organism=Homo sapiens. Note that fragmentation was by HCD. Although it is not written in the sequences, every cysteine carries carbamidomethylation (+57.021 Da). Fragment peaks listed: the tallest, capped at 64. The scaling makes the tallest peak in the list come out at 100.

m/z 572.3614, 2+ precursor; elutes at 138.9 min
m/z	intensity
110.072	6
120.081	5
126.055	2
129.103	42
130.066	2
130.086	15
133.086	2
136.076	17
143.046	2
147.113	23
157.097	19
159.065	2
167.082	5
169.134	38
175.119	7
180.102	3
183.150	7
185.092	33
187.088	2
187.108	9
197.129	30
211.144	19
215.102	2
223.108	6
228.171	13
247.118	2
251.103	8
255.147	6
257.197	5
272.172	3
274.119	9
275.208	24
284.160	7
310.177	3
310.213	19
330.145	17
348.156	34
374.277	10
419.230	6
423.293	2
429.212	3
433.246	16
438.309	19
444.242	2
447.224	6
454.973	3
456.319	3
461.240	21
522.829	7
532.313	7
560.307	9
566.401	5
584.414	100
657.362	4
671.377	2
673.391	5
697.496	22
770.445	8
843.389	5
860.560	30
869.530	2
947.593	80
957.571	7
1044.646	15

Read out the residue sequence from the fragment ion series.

The precursor ion (m/z 572.3614, charge 2+) has a neutral mass of 1142.708 Da.

y series, C-terminal end first, starting from the mass of water plus a proton (19.018):
y1 147.113: +128.095 = K
y2 275.208: +128.095 = K
y3 374.277: +99.069 = V
y5 584.414: +210.137 = a gap that fits L/I + P (order open)
y6 697.496: +113.082 = L/I
y7 860.560: +163.064 = Y
y8 947.593: +87.033 = S
y9 1044.646: +97.053 = P
Step from the final y ion to the whole peptide (MH+): 99.07 = V

b ladder (N-terminus first), start = proton (1.007):
b2 197.129: +196.122 = a gap that fits P + V (order open)
b3 284.160: +87.031 = S
b4 447.224: +163.064 = Y
b5 560.307: +113.083 = L/I
b6 657.362: +97.055 = P
b7 770.445: +113.083 = L/I
Spacing between the final b ion and MH+ minus water: 355.26 = an unresolved gap

VPSYIPLVKK, calculated mass 1142.706 Da, is the peptide that was matched. Note that the steps do not separate L from I.

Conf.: 99%
What each peak is: 584.414 -> y5; 947.593 -> y8; 129.103 -> y1-H2O; 169.134 -> a2; 348.156 -> internal PSY; 185.092 -> internal PS; 197.129 -> b2; 860.560 -> y7; 275.208 -> y2; 147.113 -> y1; 697.496 -> y6; 461.240 -> internal PSYI; 310.213 -> internal PLV; 211.144 -> internal IP; 157.097 -> internal PS-CO; 438.309 -> internal PLVK; 330.145 -> internal PSY-H2O; 136.076 -> imm. Y; 1044.646 -> y9; 130.086 -> y1-NH3; 228.171 -> internal VK; 374.277 -> y3; 560.307 -> b5; 770.445 -> b7; 251.103 -> internal SY; 522.829 -> y9++; 183.150 -> internal IP-CO; 532.313 -> a5; 284.160 -> b3; 223.108 -> internal SY-CO; 447.224 -> b4; 419.230 -> a4; 257.197 -> y2-H2O; 167.082 -> internal PS-H2O; 657.362 -> b6; 429.212 -> b4-H2O; 671.377 -> internal PSYIPL